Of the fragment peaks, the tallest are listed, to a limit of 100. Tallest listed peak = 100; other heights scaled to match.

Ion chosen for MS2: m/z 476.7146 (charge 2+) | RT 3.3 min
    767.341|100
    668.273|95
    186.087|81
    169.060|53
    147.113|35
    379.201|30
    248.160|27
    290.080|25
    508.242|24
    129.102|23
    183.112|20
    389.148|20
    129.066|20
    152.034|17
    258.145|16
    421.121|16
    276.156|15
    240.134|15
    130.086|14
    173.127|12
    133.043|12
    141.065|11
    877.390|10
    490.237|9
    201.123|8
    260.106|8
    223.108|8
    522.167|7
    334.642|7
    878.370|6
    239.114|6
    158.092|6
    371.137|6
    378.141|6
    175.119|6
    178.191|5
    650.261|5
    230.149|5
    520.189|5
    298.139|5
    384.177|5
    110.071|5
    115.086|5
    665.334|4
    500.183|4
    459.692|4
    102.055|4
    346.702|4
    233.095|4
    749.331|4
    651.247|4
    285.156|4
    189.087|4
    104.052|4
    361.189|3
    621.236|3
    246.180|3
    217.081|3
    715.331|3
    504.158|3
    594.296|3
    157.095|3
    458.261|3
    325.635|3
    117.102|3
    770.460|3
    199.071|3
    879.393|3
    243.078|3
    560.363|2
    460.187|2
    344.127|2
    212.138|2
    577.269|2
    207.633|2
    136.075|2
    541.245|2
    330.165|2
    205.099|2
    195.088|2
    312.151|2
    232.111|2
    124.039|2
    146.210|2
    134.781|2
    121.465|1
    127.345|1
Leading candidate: GQVC[Carbamidomethyl]EMTK
Match confidence: 0.99
Alternative assignments: n/a
Modifications: carbamidomethylation on C4 | Chemical formula: C37H65N11O14S2 | Calculated monoisotopic mass: 951.4154 Da | Precursor mass error: -0.8 ppm | Share of listed intensity explained: 71% | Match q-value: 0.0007
Assignments: 147.11 y1 | 248.16 y2 | 379.20 y3 | 508.24 y4 | 668.27 y5 | 334.64 y5^2 | 767.34 y6 | 384.18 y6^2 | 186.09 b2 | 285.16 b3 | 129.10 y1-18 | 130.09 y1-17 | 230.15 y2-18 | 361.19 y3-18 | 490.24 y4-18 | 650.26 y5-18 | 651.25 y5-17 | 325.64 y5-18^2 | 749.33 y6-18 | 877.39 y7-18 | 878.37 y7-17 | 169.06 b2-17 | 158.09 a2 | 205.10 int MT-28 | 232.11 int VC[Carbamidomethyl]-28 | 233.10 int MT | 260.11 int VC[Carbamidomethyl] | 290.08 int C[Carbamidomethyl]E | 371.14 int VC[Carbamidomethyl]E-18 | 389.15 int VC[Carbamidomethyl]E | 421.12 int C[Carbamidomethyl]EM | 520.19 int VC[Carbamidomethyl]EM | 522.17 int C[Carbamidomethyl]EMT | 102.06 imm. E | 104.05 imm. M | 133.04 imm. C(cam)

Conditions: The proteins underwent trypsin digestion. The instrument used was Orbitrap Fusion Lumos.